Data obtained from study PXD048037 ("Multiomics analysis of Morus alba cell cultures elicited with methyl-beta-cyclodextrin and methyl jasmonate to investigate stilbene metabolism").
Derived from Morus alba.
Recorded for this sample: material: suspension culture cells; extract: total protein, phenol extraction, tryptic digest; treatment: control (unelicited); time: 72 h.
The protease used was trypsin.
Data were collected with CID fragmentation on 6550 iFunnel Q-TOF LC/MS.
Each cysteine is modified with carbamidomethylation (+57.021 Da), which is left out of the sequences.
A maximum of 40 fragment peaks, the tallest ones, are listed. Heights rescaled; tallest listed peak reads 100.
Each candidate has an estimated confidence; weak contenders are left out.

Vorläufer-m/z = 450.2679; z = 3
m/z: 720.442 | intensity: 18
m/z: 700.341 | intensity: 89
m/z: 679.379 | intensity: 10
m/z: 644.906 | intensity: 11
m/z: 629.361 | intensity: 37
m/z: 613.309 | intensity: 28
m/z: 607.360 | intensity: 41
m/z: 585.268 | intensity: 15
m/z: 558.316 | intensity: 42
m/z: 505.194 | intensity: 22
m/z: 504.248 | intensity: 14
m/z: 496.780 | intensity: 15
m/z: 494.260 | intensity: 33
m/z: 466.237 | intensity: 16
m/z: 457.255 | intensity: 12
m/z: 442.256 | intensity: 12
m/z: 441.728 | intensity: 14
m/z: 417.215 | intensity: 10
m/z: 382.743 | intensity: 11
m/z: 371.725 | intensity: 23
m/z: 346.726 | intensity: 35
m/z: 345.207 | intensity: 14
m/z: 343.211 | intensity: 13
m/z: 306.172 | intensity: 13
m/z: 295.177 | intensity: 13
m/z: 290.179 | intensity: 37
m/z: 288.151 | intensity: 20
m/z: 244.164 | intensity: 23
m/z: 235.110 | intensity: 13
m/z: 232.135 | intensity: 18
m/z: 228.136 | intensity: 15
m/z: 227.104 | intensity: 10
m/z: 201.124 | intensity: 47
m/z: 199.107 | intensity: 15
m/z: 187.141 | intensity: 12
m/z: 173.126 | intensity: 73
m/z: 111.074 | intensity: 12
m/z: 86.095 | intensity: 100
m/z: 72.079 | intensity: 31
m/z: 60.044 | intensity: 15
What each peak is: 244.164 (y2), 558.316 (y5), 629.361 (y6), 371.725 (y7 2+), 607.360 (b6), 720.442 (b7), 496.780 (b10 2+), 295.177 (b6-H2O 2+), 60.044 (a1), 72.079 (imm V), 86.095 (imm L/I)
Top candidate: SGLHVILASNIPK
Confidence: 0.90
Formula: C61H105N17O17 | Calculated monoisotopic mass: 1347.7874 Da | Precursor mass error: -4.1 ppm | Backbone bonds with an ion: 5 of 12 | Precursor neutral mass: 1347.782 Da | Order taken from the database: S1-I6, S9-N10, P12-K13